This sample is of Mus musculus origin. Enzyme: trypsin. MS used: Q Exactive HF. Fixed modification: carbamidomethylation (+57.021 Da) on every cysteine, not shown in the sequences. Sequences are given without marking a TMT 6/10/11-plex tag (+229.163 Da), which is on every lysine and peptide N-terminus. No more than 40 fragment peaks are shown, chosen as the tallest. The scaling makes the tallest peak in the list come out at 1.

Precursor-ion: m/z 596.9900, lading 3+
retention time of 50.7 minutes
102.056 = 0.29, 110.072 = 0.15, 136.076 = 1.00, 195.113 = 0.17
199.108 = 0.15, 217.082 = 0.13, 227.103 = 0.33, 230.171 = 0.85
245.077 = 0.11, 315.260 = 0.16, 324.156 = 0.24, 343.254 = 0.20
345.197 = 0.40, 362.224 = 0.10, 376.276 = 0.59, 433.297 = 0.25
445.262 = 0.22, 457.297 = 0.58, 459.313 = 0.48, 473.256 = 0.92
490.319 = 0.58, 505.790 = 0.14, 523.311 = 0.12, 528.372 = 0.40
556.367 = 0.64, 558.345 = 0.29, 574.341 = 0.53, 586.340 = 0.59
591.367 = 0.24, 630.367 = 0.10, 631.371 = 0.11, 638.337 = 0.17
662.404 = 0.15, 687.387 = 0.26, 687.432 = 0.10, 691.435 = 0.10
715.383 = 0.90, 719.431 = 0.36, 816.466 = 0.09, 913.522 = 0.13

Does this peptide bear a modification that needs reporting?
Yes, it is modified: oxidation on M10.

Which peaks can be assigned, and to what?
376.276 y1+ +K | 523.311 y2+ +M(ox) | 638.337 y3+ +D | 345.197 b1+ +D | 473.256 b2+ +Q | 586.340 b3+ +L | 715.383 b4+ +E | 459.313 y2-CH4SO+ | 574.341 y3-CH4SO+ | 816.466 y5-CH4SO+ | 913.522 y6-CH4SO+ | 445.262 a2+ | 558.345 a3+ | 687.387 a4+ | 324.156 internal EPP | 102.056 immonium E | 230.171 cleaved tag

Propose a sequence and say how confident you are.
DQLEPPEIDM(ox)K (prob. 99%)

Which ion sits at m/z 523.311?
The peak at m/z 523.311 is the ion y2+, which here means the last 2 residues (MK), charge 1+.

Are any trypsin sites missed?
Missed sites: 0.

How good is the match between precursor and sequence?
theoretical_mz=596.9866; error=+5.6 ppm.

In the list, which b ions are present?
b1, b2, b3 and b4.